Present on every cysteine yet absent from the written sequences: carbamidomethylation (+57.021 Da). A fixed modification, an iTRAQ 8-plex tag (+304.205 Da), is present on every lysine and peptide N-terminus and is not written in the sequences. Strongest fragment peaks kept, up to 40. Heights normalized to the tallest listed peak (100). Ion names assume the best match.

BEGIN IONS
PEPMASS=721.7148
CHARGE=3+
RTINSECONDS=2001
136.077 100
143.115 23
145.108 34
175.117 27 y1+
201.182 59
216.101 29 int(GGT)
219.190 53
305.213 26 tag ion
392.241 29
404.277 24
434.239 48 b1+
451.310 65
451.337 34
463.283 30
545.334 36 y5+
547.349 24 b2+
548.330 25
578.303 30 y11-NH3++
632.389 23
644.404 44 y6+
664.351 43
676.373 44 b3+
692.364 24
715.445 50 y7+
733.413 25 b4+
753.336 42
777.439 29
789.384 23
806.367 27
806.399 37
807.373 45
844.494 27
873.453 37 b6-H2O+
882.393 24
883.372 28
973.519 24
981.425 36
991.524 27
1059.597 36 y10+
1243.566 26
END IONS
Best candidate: EIEGGTVLESQAVLVASR at M+1 (65%); EIEGGTVLESQ[Deamidated]AVLVASR (5%); anything else (30%)
Observed mass: 2162.123 Da (M+1 peak)

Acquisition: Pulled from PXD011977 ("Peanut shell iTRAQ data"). Sample: Arachis hypogaea. The sample: run type: fraction series; material: shell; extract: high-pH reversed-phase peptide fraction; itraq channels: mixed treatment conditions. Protease: trypsin. Instrument for these spectra: TripleTOF 5600.